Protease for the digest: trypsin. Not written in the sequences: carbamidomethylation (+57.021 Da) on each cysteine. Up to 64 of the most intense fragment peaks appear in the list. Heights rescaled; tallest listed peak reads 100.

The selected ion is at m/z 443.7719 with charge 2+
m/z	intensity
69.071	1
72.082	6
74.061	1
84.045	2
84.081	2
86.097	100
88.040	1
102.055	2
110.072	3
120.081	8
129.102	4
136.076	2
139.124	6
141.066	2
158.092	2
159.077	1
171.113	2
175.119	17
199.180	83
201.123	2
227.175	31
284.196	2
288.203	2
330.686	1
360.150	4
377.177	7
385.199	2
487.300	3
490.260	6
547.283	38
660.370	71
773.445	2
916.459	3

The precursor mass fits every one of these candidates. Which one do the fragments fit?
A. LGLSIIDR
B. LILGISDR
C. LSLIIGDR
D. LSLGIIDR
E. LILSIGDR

Candidate B.

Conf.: 0.99
Fragment annotation: 175.119 -> y1, 377.177 -> y3, 490.260 -> y4, 547.283 -> y5, 660.370 -> y6, 330.686 -> y6++, 773.445 -> y7, 227.175 -> b2, 158.092 -> y1-NH3, 360.150 -> y3-NH3, 199.180 -> a2, 171.113 -> int LG, 201.123 -> int IS, 284.196 -> int ILG, 86.097 -> immonium L/I, 88.040 -> immonium D